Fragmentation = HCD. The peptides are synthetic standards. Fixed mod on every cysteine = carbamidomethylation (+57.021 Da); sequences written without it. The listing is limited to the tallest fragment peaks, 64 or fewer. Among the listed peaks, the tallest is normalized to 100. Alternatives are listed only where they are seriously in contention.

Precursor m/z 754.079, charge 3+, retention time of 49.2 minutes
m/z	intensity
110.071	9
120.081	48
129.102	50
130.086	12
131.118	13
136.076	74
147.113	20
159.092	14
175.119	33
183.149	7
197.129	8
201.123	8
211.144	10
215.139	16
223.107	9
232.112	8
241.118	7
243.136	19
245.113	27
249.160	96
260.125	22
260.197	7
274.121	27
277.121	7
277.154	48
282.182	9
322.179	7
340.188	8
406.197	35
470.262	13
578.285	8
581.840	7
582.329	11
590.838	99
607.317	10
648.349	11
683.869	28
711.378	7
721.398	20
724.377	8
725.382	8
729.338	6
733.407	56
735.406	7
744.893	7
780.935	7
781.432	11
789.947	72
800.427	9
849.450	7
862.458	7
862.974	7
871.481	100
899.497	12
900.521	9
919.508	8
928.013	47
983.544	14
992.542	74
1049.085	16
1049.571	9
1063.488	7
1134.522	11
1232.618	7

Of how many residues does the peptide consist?
18 residues.

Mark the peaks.
175.119 = y1 | 590.838 = y9(2+) | 648.349 = y10(2+) | 683.869 = y11(2+) | 733.407 = y12(2+) | 789.947 = y13(2+) | 871.481 = y14(2+) | 928.013 = y15(2+) | 992.542 = y16(2+) | 1049.085 = y17(2+) | 277.154 = b2 | 406.197 = b3 | 582.329 = y9-17(2+) | 780.935 = y13-18(2+) | 781.432 = y13-17(2+) | 919.508 = y15-17(2+) | 983.544 = y16-18(2+) | 249.160 = a2 | 197.129 = internal TL-18 | 215.139 = internal TL | 243.136 = internal LE | 110.071 = immonium H | 120.081 = immonium F | 136.076 = immonium Y

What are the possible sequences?
1) YLELYIVADHTLFLTRHR (prob. 99%)

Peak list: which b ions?
b2 and b3.